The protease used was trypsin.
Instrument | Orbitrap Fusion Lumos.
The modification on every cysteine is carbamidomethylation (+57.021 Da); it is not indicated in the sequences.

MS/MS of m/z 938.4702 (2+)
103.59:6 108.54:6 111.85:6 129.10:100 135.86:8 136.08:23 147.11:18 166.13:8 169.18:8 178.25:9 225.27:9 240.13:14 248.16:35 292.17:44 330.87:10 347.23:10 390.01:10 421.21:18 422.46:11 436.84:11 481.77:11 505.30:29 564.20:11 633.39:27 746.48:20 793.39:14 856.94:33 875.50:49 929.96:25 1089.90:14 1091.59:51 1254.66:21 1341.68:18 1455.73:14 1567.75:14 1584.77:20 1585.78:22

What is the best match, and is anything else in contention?
YKENSYSEEIKGTVTK
Confidence: 0.99
Other candidates: none

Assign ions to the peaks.
129.10 y1-H2O
1091.59 y10
292.17 b2
248.16 y2
856.94 y15++
505.30 y5
633.39 y6
929.96 parent-NH3++
136.08 immonium Y
1585.78 y14 isotope
1254.66 y11
746.48 y7
1584.77 y14
421.21 b3
1341.68 y12
147.11 y1
1455.73 y13
1567.75 y14-NH3
347.23 y3

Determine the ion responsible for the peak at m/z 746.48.
The peak at m/z 746.48 is the ion y7, which here means the last 7 residues (IKGTVTK), charge 1+.

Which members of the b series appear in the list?
b2 and b3.

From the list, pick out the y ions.
y1, y2, y3, y5, y6, y7, y10, y11, y12, y13, y14 and y15.